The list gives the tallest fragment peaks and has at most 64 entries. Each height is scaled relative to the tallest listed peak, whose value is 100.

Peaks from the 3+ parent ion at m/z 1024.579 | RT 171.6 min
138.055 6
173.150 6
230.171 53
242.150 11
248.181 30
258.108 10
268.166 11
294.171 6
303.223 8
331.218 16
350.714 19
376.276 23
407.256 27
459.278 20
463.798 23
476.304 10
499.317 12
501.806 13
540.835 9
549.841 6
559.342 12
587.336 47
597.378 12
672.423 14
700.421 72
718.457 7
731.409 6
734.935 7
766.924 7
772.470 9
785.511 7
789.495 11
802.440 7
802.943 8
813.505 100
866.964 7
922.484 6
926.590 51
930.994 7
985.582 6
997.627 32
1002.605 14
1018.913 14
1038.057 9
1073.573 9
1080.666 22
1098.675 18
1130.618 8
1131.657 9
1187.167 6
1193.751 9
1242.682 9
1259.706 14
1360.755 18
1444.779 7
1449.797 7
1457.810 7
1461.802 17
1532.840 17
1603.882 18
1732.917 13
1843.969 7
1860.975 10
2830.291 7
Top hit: [TMT6plex]-TQQLLLATLQEAATTQENVAWRK[TMT6plex] [confident]
PTMs: a TMT 6/10/11-plex tag on the N-terminus and a TMT 6/10/11-plex tag on K23
Elemental formula: C130[13C]8H229N35[15N]2O41
Matched intensity: 78%
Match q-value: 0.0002
From protein: Ubiquinol-cytochrome-c reductase complex assembly factor 3 (UQCC3, Q6UW78)
Position in protein: 56-78
Protein's organism: Homo sapiens
Precursor neutral mass: 3070.715 Da
Assigned peaks:
  230.171 whole tag
  242.150 QL internal
  258.108 QE internal
  303.223 a1
  331.218 b1
  376.276 y1
  459.278 b2
  501.806 y6²⁺
  559.342 a3
  587.336 b3
  672.423 a4
  700.421 b4
  718.457 y3
  731.409 y10²⁺
  766.924 y11²⁺
  772.470 y4-NH3
  785.511 a5
  789.495 y4
  802.440 y12²⁺
  802.943 y12²⁺ 13C
  813.505 b5
  866.964 y13²⁺
  922.484 y14-NH3²⁺
  926.590 b6
  930.994 y14²⁺
  985.582 y6-NH3
  997.627 b7
  1002.605 y6
  1018.913 parent-NH3³⁺
  1038.057 y16²⁺
  1073.573 y17²⁺
  1080.666 b8-H2O
  1098.675 b8
  1131.657 y7
  1193.751 b9-H2O
  1242.682 y8-NH3
  1259.706 y8
  1360.755 y9
  1444.779 y10-NH3
  1461.802 y10
  1532.840 y11
  1603.882 y12
  1732.917 y13
  1860.975 y14

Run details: The sample was sourced from Homo sapiens. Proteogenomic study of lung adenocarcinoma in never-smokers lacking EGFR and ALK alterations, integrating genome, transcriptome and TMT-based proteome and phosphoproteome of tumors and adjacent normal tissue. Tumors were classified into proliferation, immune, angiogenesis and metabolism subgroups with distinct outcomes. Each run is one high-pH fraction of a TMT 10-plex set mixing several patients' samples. Sample details: material: lung tissue; clinical group: never-smoker lung adenocarcinoma without EGFR or ALK alteration; extract: tryptic peptides, high-pH reversed-phase fraction, global proteome; fraction: 17. The digest was prepared with trypsin. The fragmentation method was HCD, and the measurements were made on Q Exactive.